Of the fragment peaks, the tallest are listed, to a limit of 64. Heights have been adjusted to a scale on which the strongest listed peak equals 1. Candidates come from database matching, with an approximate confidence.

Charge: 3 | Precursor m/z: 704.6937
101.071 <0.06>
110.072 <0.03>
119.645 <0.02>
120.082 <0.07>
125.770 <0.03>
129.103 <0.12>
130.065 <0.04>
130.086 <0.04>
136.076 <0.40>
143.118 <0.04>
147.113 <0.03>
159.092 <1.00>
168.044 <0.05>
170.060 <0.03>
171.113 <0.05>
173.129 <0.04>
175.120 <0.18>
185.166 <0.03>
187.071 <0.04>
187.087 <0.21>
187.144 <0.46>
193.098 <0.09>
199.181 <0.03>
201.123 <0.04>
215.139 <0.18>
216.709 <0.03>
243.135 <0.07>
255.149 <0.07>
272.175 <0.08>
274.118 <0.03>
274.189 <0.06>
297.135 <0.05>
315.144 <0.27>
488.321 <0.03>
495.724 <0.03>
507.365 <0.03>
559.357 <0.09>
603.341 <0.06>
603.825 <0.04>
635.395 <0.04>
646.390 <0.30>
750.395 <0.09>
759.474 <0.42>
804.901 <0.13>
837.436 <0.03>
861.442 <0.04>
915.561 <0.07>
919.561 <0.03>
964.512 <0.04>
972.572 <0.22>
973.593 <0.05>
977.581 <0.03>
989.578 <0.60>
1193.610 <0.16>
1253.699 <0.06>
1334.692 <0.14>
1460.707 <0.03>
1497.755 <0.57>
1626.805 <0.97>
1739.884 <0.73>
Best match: KDELEETAYPIFLGYAPR [35%] / anything else [65%]
Observed mass: 2111.059 Da
Interpreted peaks:
y1 +R: 175.120
y2 +P: 272.175
y13: 1497.755
y14 +E: 1626.805
y15 +L: 1739.884
b3^2 +KDE: 187.087
y2-17: 255.149
y14-18^2: 804.901
y15-18^2: 861.442
immonium F: 120.082
immonium Y: 136.076

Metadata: The sample was obtained from Bacillus subtilis subsp. subtilis str. 168. Recorded for this sample: strain: 168. Digestion of the proteins employed trypsin. The instrument used was Q Exactive.